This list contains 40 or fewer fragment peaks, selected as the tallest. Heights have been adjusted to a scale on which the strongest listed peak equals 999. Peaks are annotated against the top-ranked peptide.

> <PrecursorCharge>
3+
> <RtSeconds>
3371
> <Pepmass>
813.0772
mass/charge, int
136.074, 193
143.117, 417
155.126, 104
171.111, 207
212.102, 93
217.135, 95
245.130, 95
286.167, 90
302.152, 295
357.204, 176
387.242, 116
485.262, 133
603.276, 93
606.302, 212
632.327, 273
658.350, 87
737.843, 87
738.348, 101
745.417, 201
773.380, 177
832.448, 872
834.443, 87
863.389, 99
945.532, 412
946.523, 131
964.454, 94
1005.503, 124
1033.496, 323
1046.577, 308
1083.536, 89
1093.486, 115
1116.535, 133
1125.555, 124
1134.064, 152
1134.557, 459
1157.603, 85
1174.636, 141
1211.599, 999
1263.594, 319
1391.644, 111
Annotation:
- 155.126: y1 +K[Label:13C(6)15N(2)]
- 286.167: y2 +M
- 357.204: y3 +A
- 485.262: y4 +Q
- 632.327: y5 +F
- 745.417: y6 +L
- 832.448: y7 +S
- 945.532: y8 +I
- 1046.577: y9 +T
- 1174.636: y10 +Q
- 1083.536: y18^2+
- 1134.064: y19^2+ +T
- 171.111: b2 +AV
- 658.350: b6
- 773.380: b7 +D
- 1033.496: b9 +PY
- 1134.557: b10 +T
- 1263.594: b11 +E
- 1391.644: b12 +Q
- 1157.603: y10-NH3
- 1125.555: y19-NH3^2+
- 1116.535: b10-H2O
- 737.843: b13-H2O^2+
- 143.117: a2
- 1005.503: a9
- 136.074: Imm-Y
- 738.348: b13-H2O^2+ M+1
Best candidate: AVTGYR[Label:13C(6)15N(4)]DPYTEQTISLFQAMK[Label:13C(6)15N(2)]
Assignment confidence: 99%
Next best: -
PTMs: a heavy SILAC label on R6 and a heavy SILAC label on K21
Molecular formula: C96[13C]12H167N21[15N]6O34S
Mass error: -0.7 ppm
Explained intensity: 70%
Cleavages seen: 16 of 20
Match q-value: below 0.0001
Protein match: Plectin (PLEC, Q15149)
Position in protein: 3904-3924
Species: Homo sapiens
Measured neutral mass: 2436.210 Da
Order taken from the database: A1-V2, G4-R6, P8-Y9

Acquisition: The sample material stems from Homo sapiens. Sample details: strain: PC-3; material: cells; extract: streptavidin pull-down of APEX-biotinylated proteins; silac mix: light empty-vector APEX control and heavy APEX-G3BP1. Digestion: trypsin. Spectra were recorded on Orbitrap Fusion Lumos using HCD fragmentation.